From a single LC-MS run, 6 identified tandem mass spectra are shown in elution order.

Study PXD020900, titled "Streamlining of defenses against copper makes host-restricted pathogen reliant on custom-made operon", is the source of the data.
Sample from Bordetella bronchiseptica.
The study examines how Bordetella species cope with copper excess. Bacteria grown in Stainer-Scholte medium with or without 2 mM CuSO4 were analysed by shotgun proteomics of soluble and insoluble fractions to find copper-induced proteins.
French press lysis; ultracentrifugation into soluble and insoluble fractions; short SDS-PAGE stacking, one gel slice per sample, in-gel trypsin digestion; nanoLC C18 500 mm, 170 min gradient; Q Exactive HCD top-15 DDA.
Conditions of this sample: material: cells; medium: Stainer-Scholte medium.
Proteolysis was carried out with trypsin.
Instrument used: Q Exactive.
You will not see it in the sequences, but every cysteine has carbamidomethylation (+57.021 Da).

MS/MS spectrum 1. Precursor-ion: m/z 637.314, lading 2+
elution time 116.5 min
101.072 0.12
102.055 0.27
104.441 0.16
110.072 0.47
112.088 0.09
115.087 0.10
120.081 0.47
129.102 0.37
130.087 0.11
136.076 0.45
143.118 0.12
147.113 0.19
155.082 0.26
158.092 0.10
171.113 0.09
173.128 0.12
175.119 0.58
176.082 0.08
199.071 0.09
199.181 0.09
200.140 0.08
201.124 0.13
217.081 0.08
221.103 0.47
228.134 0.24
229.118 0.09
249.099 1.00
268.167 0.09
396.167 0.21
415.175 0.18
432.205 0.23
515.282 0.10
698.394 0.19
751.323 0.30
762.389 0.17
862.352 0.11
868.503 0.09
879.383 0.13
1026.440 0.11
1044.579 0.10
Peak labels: 175.119 is y1; 762.389 is y7; 515.282 is y10^2+; 158.092 is y1-17; 698.394 is y7-64; 868.503 is y9-64; 751.323 is b8-17; 102.055 is a1; 217.081 is a2; 112.088 is immonium R-17
Peptide call: EDPGLNAAM[Oxidation]LAR, probability 90%

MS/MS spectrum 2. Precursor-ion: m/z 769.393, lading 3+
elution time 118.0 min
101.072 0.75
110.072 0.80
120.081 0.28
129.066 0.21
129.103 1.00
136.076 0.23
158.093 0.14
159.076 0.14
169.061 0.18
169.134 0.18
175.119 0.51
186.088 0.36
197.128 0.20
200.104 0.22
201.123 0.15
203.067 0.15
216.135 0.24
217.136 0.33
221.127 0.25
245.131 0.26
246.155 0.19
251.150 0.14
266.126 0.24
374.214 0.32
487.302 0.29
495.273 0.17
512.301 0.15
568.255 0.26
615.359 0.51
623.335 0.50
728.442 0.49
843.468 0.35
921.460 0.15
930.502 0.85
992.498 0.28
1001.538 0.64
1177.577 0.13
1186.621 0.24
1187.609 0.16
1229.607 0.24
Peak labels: 175.119 is y1; 246.155 is y2; 374.214 is y3; 487.302 is y4; 615.359 is y5; 728.442 is y6; 843.468 is y7; 930.502 is y8; 1001.538 is y9; 1186.621 is y11; 245.131 is b2; 495.273 is b4; 623.335 is b5; 921.460 is b9; 992.498 is b10; 1177.577 is b12; 158.093 is y1-17; 217.136 is a2; 129.066 is int(GA); 159.076 is int(AS); 186.088 is int(QG); 200.104 is int(AQ); 203.067 is int(SD); 251.150 is int(IH); 266.126 is int(HQ); 101.072 is immonium Q; 110.072 is immonium H
Peptide call: IMIHQPSGGAQGQASDIQIQAR, probability 99%

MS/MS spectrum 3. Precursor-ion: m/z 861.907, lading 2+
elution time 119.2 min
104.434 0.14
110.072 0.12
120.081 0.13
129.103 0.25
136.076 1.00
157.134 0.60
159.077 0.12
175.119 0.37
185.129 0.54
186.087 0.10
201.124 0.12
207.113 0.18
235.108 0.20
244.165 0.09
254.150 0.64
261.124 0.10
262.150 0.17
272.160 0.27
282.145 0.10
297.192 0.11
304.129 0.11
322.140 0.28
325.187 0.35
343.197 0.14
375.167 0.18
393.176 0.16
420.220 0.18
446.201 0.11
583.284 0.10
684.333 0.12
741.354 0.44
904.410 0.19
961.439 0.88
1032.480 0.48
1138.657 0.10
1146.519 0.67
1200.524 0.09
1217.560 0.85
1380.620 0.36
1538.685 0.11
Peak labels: 175.119 is y1; 262.150 is y2; 420.220 is y4; 583.284 is y5; 684.333 is y6; 741.354 is y7; 904.410 is y8; 961.439 is y9; 1032.480 is y10; 1146.519 is y11; 1217.560 is y12; 1380.620 is y13; 1538.685 is y15; 185.129 is b2; 272.160 is b3; 343.197 is b4; 1200.524 is y12-17; 254.150 is b3-18; 325.187 is b4-18; 157.134 is a2; 244.165 is a3; 159.077 is int(SA); 186.087 is int(AN); 201.124 is int(LS); 207.113 is int(AY-28); 235.108 is int(AY); 304.129 is int(SAY-18); 322.140 is int(SAY); 393.176 is int(SAYA); 136.076 is immonium Y
Peptide call: ALSAYANAGYGTYGTSR, probability 99%

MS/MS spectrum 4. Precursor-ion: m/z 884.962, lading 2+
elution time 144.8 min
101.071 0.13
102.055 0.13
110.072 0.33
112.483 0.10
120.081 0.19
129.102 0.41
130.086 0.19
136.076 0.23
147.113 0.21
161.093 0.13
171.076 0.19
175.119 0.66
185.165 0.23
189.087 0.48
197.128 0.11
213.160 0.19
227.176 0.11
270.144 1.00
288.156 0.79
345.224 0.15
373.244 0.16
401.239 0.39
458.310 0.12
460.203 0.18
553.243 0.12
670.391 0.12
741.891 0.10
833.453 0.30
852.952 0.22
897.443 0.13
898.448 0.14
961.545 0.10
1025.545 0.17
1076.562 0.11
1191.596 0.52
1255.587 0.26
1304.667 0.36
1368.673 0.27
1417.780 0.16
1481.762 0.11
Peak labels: 175.119 is y1; 345.224 is y3; 458.310 is y4; 897.443 is y7; 1025.545 is y8; 1255.587 is y10; 1368.673 is y11; 1481.762 is y12; 189.087 is b2; 288.156 is b3; 401.239 is b4; 670.391 is y6-64; 833.453 is y7-64; 961.545 is y8-64; 1191.596 is y10-64; 171.076 is b2-18; 270.144 is b3-18; 161.093 is a2; 373.244 is a4; 185.165 is int(VI-28); 213.160 is int(VI); 227.176 is int(II); 102.055 is immonium E; 136.076 is immonium Y; 898.448 is y7 isotope
Peptide call: TSVIIDDKYM[Oxidation]ELAVR, probability 99%

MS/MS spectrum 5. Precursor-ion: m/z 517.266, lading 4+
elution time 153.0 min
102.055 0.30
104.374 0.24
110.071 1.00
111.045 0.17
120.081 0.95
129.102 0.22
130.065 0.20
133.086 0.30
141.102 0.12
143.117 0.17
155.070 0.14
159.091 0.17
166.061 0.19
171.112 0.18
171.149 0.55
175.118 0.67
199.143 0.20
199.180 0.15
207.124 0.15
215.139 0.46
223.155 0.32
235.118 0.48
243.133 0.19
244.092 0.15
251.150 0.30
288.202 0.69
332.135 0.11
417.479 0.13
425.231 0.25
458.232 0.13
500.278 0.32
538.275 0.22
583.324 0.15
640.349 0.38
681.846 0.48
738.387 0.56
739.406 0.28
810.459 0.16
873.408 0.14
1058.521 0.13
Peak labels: 175.118 is y1; 288.202 is y2; 425.231 is y6^2+; 538.275 is y8^2+; 681.846 is y10^2+; 738.387 is y11^2+; 243.133 is b2; 1058.521 is y8-17; 215.139 is a2; 207.124 is int(PH-28); 223.155 is int(HL-28); 235.118 is int(PH); 244.092 is int(EN); 251.150 is int(HL); 102.055 is immonium E; 110.071 is immonium H; 120.081 is immonium F; 159.091 is immonium W
Peptide call: LENPHLWTPEFREEIR, probability 90%

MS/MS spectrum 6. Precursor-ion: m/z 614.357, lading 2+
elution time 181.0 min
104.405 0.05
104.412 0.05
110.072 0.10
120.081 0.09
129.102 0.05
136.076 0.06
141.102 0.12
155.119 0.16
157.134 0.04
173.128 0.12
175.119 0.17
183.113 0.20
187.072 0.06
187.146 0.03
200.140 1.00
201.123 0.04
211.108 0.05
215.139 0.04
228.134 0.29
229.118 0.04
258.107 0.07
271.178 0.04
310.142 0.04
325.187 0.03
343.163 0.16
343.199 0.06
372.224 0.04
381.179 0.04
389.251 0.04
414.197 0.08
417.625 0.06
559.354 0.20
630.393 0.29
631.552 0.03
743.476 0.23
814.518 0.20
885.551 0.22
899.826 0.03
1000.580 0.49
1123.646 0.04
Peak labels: 175.119 is y1; 389.251 is y3; 559.354 is y5; 630.393 is y6; 743.476 is y7; 814.518 is y8; 885.551 is y9; 1000.580 is y10; 228.134 is b2; 343.163 is b3; 414.197 is b4; 271.178 is y2-17; 372.224 is y3-17; 211.108 is b2-17; 200.140 is a2; 187.072 is int(DA); 187.146 is int(IT-28); 201.123 is int(ID-28); 215.139 is int(IT); 229.118 is int(ID); 258.107 is int(DAA); 343.199 is int(AGIT)
Peptide call: NIDAALAGITIR, probability 99%